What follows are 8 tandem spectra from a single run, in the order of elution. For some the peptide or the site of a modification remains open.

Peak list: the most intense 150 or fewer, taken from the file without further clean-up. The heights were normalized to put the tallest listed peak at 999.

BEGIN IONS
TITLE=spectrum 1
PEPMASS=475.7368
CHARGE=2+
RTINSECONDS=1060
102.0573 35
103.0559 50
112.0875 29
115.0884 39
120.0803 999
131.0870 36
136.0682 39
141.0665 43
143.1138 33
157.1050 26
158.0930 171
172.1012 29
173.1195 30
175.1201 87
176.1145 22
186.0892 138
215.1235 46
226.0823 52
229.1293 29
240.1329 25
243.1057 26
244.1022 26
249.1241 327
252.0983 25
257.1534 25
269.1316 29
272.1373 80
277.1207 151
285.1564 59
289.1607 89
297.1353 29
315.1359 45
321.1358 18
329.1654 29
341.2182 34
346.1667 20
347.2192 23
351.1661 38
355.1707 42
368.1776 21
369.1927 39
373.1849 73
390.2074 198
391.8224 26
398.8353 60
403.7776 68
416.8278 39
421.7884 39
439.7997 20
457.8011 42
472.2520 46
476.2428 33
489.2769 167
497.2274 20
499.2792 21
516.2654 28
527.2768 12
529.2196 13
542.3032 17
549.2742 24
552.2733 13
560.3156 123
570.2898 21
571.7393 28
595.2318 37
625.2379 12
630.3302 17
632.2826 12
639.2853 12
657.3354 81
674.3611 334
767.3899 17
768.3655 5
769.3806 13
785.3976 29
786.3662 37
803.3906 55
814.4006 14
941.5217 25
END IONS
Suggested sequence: FENAVTGGR (99%)
Calculated mass: 949.4617 Da; Bond coverage: 7 of 8; Species: Corynebacterium glutamicum
Peak annotations: 112.0875 immonium R-NH3, 120.0803 immonium F, 158.0930 y1-NH3, 175.1201 y1, 186.0892 internal NA, 249.1241 a2, 272.1373 y3-NH3, 277.1207 b2, 285.1564 internal NAV, 289.1607 y3, 329.1654 y7-NH3 2+, 373.1849 y4-NH3, 390.2074 y4, 472.2520 y5-NH3, 489.2769 y5, 542.3032 y6-H2O, 560.3156 y6, 657.3354 y7-NH3, 674.3611 y7, 785.3976 y8-H2O, 786.3662 y8-NH3, 803.3906 y8

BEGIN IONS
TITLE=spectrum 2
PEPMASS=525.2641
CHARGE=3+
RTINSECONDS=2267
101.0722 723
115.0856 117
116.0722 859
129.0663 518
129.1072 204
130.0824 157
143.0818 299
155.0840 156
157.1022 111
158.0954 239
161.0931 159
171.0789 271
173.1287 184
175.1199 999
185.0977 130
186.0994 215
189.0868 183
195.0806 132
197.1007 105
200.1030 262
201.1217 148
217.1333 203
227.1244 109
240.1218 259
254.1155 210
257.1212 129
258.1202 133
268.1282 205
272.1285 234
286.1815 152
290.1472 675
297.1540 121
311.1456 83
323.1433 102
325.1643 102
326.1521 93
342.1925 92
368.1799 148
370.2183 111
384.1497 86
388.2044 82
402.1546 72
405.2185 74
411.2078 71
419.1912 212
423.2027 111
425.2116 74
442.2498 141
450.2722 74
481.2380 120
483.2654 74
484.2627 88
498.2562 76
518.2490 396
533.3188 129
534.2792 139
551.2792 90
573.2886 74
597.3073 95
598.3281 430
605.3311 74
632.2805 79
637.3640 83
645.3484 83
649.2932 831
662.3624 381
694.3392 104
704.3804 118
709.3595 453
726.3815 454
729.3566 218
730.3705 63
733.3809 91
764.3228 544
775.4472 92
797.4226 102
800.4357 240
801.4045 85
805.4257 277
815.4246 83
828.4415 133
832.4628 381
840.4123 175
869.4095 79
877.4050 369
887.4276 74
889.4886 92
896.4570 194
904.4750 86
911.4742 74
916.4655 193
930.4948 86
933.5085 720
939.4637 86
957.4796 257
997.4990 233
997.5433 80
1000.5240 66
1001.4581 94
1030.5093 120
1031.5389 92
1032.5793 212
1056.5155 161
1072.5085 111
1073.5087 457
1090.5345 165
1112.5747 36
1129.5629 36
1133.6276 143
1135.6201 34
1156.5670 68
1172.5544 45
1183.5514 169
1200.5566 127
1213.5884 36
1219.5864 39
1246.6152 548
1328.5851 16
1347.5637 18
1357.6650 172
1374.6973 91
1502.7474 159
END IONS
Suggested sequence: AGAQGVGRLDMVEDR (99%)
Calculated mass: 1572.7678 Da; Bond coverage: 12 of 14; Species: Corynebacterium glutamicum
Peak annotations: 101.0722 a2, 129.0663 b2, 158.0954 y1-NH3, 175.1199 y1, 200.1030 b3, 290.1472 y2, 370.2183 internal GVGR, 402.1546 y3-NH3, 419.1912 y3, 518.2490 y4, 632.2805 y5-NH3, 649.2932 y5, 764.3228 y6, 877.4050 y7, 1056.5155 b11, 1072.5085 y9-H2O, 1073.5087 y9-NH3, 1090.5345 y9, 1172.5544 y10-NH3, 1246.6152 y11, 1357.6650 y12-NH3, 1374.6973 y12, 1502.7474 y14

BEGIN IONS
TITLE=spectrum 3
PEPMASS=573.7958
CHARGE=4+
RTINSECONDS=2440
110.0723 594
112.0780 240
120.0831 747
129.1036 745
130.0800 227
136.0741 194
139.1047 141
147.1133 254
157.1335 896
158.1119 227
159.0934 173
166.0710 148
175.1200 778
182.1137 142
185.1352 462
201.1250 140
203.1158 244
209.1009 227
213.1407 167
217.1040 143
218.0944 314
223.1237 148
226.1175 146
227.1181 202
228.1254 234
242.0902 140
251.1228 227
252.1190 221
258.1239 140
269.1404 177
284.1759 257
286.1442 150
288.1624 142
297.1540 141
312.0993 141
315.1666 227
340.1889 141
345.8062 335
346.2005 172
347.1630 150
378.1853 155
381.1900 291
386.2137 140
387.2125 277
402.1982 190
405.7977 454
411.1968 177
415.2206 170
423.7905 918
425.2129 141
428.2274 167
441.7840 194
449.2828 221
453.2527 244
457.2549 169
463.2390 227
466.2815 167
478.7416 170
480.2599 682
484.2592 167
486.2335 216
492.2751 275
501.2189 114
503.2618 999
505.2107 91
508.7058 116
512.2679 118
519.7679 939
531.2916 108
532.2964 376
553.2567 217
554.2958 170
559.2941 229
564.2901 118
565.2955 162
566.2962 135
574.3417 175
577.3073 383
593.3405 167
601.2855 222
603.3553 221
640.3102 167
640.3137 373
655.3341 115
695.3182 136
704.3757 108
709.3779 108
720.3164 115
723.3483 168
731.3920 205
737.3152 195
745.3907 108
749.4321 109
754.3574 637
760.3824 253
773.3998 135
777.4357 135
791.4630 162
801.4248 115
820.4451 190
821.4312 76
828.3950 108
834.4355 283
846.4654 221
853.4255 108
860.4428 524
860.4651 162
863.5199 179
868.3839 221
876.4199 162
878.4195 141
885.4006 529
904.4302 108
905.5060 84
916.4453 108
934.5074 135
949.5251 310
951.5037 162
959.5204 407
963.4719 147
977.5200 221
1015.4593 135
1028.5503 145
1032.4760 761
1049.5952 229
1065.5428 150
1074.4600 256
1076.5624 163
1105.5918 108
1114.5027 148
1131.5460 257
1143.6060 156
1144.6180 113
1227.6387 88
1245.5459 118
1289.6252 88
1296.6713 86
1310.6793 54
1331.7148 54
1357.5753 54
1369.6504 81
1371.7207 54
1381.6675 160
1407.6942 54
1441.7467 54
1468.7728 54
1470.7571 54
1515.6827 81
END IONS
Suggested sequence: AIVSHRIPEGTVFMNHAQER (90%)
Calculated mass: 2291.1593 Da; Bond coverage: 9 of 19; Species: Corynebacterium glutamicum
Peak annotations: 110.0723 immonium H, 120.0831 immonium F, 157.1335 a2, 175.1200 y1, 340.1889 internal IPE, 378.1853 internal VFM, 486.2335 y4-NH3, 503.2618 y4, 640.3137 y5, 754.3574 y6, 868.3839 y7-NH3, 885.4006 y7, 1015.4593 y8-NH3, 1032.4760 y8, 1114.5027 y9-NH3, 1131.5460 y9, 1289.6252 y11, 1515.6827 y13

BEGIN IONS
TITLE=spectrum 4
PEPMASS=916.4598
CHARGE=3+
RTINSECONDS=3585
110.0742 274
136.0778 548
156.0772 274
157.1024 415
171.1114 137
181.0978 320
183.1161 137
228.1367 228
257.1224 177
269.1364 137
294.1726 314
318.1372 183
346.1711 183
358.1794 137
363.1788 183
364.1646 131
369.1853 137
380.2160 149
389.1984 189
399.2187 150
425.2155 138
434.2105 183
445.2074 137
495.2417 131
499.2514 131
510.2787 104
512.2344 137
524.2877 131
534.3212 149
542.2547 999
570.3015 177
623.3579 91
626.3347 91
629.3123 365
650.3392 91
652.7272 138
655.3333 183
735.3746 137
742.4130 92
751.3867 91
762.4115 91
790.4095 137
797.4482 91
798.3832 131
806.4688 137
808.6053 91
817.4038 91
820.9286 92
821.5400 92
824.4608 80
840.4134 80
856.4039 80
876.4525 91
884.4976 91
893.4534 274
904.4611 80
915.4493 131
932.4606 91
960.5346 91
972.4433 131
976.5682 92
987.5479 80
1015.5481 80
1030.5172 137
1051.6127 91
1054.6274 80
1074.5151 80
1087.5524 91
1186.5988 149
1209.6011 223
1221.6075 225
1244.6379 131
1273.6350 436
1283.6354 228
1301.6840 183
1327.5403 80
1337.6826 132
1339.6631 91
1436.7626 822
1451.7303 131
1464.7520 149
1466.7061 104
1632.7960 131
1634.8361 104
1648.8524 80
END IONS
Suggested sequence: VGAYAATRPGAQASYPTLTTDLPSTTH (90%)
Calculated mass: 2746.3562 Da; Bond coverage: 12 of 26; Species: Corynebacterium glutamicum
Peak annotations: 110.0742 immonium H, 136.0778 immonium Y, 156.0772 y1, 228.1367 b3, 257.1224 y2, 358.1794 y3, 425.2155 internal PGAQA, 445.2074 y4, 542.2547 y5, 629.3123 internal PTLTTD, 655.3333 y6, 790.4095 b8, 893.4534 y17-H2O 2+, 1015.5481 b11, 1186.5988 y11, 1283.6354 y12, 1301.6840 b14, 1464.7520 b15

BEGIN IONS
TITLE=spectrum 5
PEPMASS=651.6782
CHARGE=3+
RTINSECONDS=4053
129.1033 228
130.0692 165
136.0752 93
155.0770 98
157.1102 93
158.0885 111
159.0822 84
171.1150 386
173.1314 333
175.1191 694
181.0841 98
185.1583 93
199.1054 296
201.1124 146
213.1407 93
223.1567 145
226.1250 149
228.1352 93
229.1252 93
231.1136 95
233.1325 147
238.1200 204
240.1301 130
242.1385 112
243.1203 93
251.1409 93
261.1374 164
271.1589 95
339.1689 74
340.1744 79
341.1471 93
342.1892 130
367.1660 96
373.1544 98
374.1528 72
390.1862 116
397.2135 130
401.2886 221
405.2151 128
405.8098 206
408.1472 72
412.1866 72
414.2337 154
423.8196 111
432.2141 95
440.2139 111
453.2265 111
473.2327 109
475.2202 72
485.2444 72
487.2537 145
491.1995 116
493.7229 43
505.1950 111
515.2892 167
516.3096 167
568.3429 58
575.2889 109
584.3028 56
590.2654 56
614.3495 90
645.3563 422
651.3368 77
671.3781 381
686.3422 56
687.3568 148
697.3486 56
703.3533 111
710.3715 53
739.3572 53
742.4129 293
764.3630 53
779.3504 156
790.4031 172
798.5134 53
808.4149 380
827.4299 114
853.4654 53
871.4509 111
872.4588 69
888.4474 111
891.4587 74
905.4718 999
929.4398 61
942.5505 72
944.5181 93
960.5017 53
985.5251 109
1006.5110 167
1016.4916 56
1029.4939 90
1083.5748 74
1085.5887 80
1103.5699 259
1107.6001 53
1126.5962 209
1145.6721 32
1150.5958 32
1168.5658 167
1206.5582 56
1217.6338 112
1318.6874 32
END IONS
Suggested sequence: MAGNVLQIPGTEAGVTPAAR (90%)
Calculated mass: 1952.0149 Da; Bond coverage: 8 of 19; Species: Corynebacterium glutamicum
Peak annotations: 158.0885 y1-NH3, 175.1191 y1, 229.1252 y2-NH3, 374.1528 b4, 397.2135 y4-NH3, 515.2892 y5, 614.3495 y6, 671.3781 y7, 742.4129 y8, 827.4299 b8, 853.4654 y9-H2O, 871.4509 y9, 872.4588 y9 isotope, 1126.5962 y12
Probably co-isolated: TVPTPYEDLLR (2+), giving 516.3096 y4, 808.4149 y6, 1006.5110 y8, 1016.4916 b9, 1103.5699 y9

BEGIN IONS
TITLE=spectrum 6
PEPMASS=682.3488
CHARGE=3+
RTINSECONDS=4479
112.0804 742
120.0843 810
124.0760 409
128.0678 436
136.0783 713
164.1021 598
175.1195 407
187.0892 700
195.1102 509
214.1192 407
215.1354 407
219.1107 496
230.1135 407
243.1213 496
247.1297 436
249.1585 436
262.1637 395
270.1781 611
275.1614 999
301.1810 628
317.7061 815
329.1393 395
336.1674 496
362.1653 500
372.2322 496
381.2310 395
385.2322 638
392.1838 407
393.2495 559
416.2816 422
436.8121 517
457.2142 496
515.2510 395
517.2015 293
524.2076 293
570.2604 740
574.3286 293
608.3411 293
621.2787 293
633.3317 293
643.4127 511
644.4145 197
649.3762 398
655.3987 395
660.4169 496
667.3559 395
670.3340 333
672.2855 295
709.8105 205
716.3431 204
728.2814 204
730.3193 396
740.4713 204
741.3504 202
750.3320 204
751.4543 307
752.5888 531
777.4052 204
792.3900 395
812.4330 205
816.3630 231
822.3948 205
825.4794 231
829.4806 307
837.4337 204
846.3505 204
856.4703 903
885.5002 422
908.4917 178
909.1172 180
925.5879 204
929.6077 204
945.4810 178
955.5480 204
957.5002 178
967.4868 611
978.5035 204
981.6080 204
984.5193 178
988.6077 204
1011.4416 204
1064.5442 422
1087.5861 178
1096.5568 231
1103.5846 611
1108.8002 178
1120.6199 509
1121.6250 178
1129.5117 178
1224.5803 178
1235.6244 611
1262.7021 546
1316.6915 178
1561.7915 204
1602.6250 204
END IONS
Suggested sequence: FAVESYLDYQADKLVQR (90%)
Calculated mass: 2044.0266 Da; Bond coverage: 6 of 16; Species: Corynebacterium glutamicum
Peak annotations: 175.1195 y1, 219.1107 b2, 643.4127 y5, 644.4145 y5 isotope, 792.3900 b7-H2O, 822.3948 b14 2+, 829.4806 y7, 1103.5846 y9-NH3, 1235.6244 y10

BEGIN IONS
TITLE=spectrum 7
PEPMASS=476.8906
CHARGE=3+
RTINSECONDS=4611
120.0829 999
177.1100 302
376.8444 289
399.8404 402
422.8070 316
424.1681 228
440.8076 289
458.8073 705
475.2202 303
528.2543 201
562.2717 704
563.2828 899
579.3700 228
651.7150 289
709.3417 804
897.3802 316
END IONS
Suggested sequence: TGFEDGLFSNWR (60%)
Peak annotations: 120.0829 immonium F, 562.2717 y4, 709.3417 y5

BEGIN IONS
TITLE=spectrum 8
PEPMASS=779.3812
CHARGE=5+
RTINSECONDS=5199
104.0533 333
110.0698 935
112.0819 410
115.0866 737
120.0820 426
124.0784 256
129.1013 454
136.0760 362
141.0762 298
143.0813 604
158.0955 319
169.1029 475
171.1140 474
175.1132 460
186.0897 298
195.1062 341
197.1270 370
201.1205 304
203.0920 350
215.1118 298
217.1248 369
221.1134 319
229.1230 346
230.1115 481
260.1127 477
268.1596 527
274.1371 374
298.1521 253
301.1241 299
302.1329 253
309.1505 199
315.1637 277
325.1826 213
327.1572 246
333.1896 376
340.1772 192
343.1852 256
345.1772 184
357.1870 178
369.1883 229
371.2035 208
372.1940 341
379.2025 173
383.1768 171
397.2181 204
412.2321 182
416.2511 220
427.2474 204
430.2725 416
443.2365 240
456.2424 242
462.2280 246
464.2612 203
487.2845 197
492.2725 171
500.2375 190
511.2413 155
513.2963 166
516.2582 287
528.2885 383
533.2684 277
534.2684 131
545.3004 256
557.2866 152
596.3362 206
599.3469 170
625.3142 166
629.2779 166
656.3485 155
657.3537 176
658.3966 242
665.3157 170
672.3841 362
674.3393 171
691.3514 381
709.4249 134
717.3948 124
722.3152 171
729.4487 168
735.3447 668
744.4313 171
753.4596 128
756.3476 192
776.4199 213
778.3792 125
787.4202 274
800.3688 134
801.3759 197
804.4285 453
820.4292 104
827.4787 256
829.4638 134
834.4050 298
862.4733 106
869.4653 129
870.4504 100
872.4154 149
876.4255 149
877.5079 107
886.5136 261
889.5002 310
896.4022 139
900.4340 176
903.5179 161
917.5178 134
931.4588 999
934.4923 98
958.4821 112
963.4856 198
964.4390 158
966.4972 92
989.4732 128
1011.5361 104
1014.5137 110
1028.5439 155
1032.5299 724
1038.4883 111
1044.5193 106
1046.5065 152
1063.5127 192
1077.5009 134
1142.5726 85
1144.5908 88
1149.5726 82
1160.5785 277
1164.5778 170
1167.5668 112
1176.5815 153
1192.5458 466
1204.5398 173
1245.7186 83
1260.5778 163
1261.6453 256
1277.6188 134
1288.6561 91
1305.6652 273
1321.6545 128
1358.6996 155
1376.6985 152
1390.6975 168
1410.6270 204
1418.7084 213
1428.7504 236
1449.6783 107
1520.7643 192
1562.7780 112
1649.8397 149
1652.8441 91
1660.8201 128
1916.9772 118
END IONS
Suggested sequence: AAANDLGAMLIYEASRDLEVEHFDTKTPVAMAEGTR (90%)
Calculated mass: 3891.8771 Da; Bond coverage: 11 of 35; Species: Corynebacterium glutamicum
Peak annotations: 104.0533 immonium M, 110.0698 immonium H, 115.0866 a2, 120.0820 immonium F, 136.0760 immonium Y, 143.0813 b2, 158.0955 y1-NH3, 333.1896 y3, 345.1772 internal DTK, 462.2280 y4, 533.2684 y5, 534.2684 y5 isotope, 735.3447 y7, 834.4050 y8, 931.4588 y9, 1014.5137 y10-H2O, 1032.5299 y10, 1176.5815 b22-H2O 2+, 1261.6453 y12, 1376.6985 y13, 1660.8201 y15

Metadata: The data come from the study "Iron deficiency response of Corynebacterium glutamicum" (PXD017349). Species of origin: Corynebacterium glutamicum ATCC 13032. The study examines how the soil bacterium Corynebacterium glutamicum adjusts its proteome to iron limitation during growth in glucose minimal medium. Wild-type cells were grown with regular (36 µM) or low (1 µM) iron in biological triplicates, with technical replicates, and harvested in late exponential phase. They were analysed by shotgun nanoLC-MS/MS and SWATH-MS quantification. Sample details: strain: ATCC 13032; genotype: wild type; material: cells; medium: glucose minimal medium; time: late exponential phase; treatment: regular iron; dose: 36 µM iron. The protease here was trypsin. MS/MS acquired on TripleTOF 6600.